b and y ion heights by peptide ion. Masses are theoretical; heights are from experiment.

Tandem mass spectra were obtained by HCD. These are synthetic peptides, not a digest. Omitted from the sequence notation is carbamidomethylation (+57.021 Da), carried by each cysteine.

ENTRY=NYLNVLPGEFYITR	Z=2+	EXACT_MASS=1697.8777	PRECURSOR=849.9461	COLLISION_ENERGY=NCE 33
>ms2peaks
175.119:155 "y1"
276.167:31 "y2"
278.114:245 "b2"
389.251:20 "y3"
391.198:322 "b3"
443.227:11 "y7^2"
505.241:104 "b4"
552.314:19 "y4"
604.309:117 "b5"
699.382:96 "y5"
717.393:19 "b6"
828.425:21 "y6"
885.446:66 "y7"
982.499:999 "y8"
1095.583:451 "y9"
1194.652:129 "y10"
1308.695:280 "y11"
1421.779:95 "y12"

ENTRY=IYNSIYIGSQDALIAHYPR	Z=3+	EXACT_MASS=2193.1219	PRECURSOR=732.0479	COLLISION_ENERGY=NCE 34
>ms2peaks
175.119:130 "y1"
272.172:398 "y2"
277.155:622 "b2"
286.651:24 "y4^2"
322.169:20 "y5^2"
378.711:17 "y6^2"
391.198:164 "b3"
435.235:361 "y3"
470.772:42 "y8^2"
478.230:243 "b4"
528.285:43 "y9^2"
572.294:345 "y4"
591.314:38 "b5"
592.315:46 "y10^2"
635.831:84 "y11^2"
643.331:795 "y5"
664.341:292 "y12^2"
720.883:224 "y13^2"
754.377:19 "b6"
756.415:543 "y6"
802.415:261 "y14^2"
858.957:43 "y15^2"
869.499:338 "y7"
902.473:26 "y16^2"
940.536:421 "y8"
959.495:29 "y17^2"
1041.026:13 "y18^2"
1055.563:414 "y9"
1183.622:182 "y10"
1270.654:200 "y11"
1327.675:999 "y12"
1440.759:257 "y13"
1603.823:155 "y14"

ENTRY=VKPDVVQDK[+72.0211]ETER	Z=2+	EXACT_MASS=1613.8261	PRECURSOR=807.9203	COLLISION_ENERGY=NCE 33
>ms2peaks
175.119:999 "y1"
228.171:307 "b2"
405.209:188 "y3"
441.240:118 "b8^2"
534.252:192 "y4"
694.339:352 "y11^2"
734.368:583 "y5"
849.395:481 "y6"
977.453:926 "y7"
1076.522:746 "y8"
1175.590:323 "y9"
1290.617:177 "y10"
1387.670:894 "y11"

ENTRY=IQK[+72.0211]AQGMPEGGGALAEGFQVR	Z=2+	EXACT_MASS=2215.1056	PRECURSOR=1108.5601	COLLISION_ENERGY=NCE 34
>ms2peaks
175.119:170 "y1"
242.150:65 "b2"
442.266:170 "b3"
513.303:73 "b4"
606.336:128 "y5"
698.383:57 "b6"
735.378:83 "y6"
806.416:117 "y7"
1047.558:57 "y10"
1104.580:58 "y11"
1161.601:128 "y12"
1290.644:46 "y13"
1387.696:999 "y14"
1518.737:71 "y15"
1575.758:218 "y16"
1703.817:50 "y17"
1774.854:75 "y18"

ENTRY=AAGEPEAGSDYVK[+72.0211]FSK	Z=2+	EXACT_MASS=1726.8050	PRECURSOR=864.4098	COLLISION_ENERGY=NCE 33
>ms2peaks
143.081:575 "b2"
147.113:991 "y1"
200.103:863 "b3"
234.145:374 "y2"
329.146:289 "b4"
381.213:393 "y3"
581.329:824 "y4"
680.398:173 "y5"
700.341:652 "y12^2"
793.373:122 "y14^2"
843.461:357 "y6"
1045.520:180 "y8"
1102.542:689 "y9"
1173.579:950 "y10"
1399.674:999 "y12"
1528.717:130 "y13"

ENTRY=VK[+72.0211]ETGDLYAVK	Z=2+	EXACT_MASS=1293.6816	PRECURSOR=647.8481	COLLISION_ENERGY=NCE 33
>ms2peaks
147.113:273 "y1"
246.181:170 "y2"
300.192:625 "b2"
317.218:260 "y3"
429.234:137 "b3"
480.282:165 "y4"
530.282:20 "b4"
593.366:206 "y5"
598.314:160 "y10^2"
702.330:44 "b6"
708.393:30 "y6"
765.414:233 "y7"
815.415:50 "b7"
866.462:743 "y8"
978.478:107 "b8"
995.504:999 "y9"
1195.620:147 "y10"

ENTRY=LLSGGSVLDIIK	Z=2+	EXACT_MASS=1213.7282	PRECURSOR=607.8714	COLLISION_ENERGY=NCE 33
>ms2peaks
147.113:100 "y1"
227.175:274 "b2"
260.197:63 "y2"
314.207:36 "b3"
373.281:82 "y3"
488.308:107 "y4"
601.392:129 "y5"
614.351:9 "b7"
700.460:72 "y6"
787.492:65 "y7"
842.462:42 "b9"
844.514:105 "y8"
901.535:218 "y9"
988.567:999 "y10"
1101.651:77 "y11"

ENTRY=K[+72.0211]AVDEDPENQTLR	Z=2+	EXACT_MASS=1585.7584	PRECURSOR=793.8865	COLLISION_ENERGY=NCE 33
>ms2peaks
175.119:185 "y1"
272.160:366 "b2"
288.203:28 "y2"
371.229:299 "b3"
389.251:60 "y3"
486.256:57 "b4"
631.352:72 "y5"
730.325:47 "b6"
857.448:999 "y7"
972.474:194 "y8"
1101.517:171 "y9"
1216.544:388 "y10"
1315.612:348 "y11"
1386.650:132 "y12"

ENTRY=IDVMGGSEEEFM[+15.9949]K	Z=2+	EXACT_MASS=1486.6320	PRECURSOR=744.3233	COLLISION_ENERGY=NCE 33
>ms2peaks
147.113:273 "y1"
229.118:999 "b2"
294.148:216 "y2"
328.187:586 "b3"
441.217:174 "y3"
570.259:111 "y4"
789.345:57 "b8"
828.344:56 "y6"
915.376:122 "y7"
972.398:109 "y8"
1029.419:684 "y9"
1160.460:237 "y10"
1259.528:53 "y11"

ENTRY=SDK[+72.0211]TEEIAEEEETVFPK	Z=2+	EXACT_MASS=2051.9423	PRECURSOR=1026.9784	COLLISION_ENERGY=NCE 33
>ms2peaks
147.113:167 "y1"
244.166:999 "y2"
391.234:88 "y3"
403.182:133 "b3"
490.302:19 "y4"
504.230:26 "b4"
591.350:22 "y5"
849.435:26 "y7"
978.478:18 "y8"
1107.520:25 "y9"
1178.558:78 "y10"
1291.642:33 "y11"

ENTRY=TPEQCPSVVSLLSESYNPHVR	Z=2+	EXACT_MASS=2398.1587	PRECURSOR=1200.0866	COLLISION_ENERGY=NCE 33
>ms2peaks
175.119:597 "y1"
199.108:407 "b2"
456.209:448 "b4"
508.299:689 "y4"
616.240:424 "b5"
872.437:340 "y7"
1088.512:597 "y9"
1201.596:536 "y10"
1314.680:256 "y11"
1401.712:708 "y12"
1500.781:654 "y13"
1783.934:999 "y16"